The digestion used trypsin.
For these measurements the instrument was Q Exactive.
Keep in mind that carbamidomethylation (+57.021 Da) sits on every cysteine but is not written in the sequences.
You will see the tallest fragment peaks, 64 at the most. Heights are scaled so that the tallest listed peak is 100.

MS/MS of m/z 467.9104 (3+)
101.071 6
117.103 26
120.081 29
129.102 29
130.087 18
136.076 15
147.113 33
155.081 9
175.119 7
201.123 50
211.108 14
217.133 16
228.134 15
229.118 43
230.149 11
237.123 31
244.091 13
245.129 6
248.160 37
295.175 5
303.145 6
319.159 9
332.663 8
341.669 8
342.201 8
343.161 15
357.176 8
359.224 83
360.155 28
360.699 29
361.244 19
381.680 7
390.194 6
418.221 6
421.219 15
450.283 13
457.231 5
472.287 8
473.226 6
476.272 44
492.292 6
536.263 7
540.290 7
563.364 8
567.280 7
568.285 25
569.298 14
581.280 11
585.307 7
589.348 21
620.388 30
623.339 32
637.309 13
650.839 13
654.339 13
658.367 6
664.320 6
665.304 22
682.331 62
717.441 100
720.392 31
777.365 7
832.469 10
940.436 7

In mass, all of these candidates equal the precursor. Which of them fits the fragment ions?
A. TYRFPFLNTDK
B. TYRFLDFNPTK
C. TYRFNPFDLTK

C

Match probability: 99%
Assignments:
- 147.113: y1 +K
- 248.160: y2 +T
- 361.244: y3 +L
- 476.272: y4 +D
- 623.339: y5 +F
- 720.392: y6 +P
- 360.699: y6++
- 650.839: y10++
- 421.219: b3 +TYR
- 568.285: b4 +F
- 682.331: b5 +N
- 341.669: b5++
- 390.194: b6++ +P
- 129.102: y1-H2O
- 130.087: y1-NH3
- 230.149: y2-H2O
- 664.320: b5-H2O
- 665.304: b5-NH3
- 332.663: b5-H2O++
- 381.680: b6-NH3++
- 237.123: a2
- 540.290: a4
- 654.339: a5
- 201.123: DL-CO internal
- 217.133: PF-CO internal
- 229.118: DL internal
- 245.129: PF internal
- 360.155: PFD internal
- 418.221: RFN internal
- 581.280: YRFN internal
- 120.081: imm(F)
- 136.076: imm(Y)
Probably mixed in: VQDLLDPGIFRK [z=3] - b2 228.134, b3 343.161, y3 450.283, y4 563.364, y5 620.388, y6 717.441, y7 832.469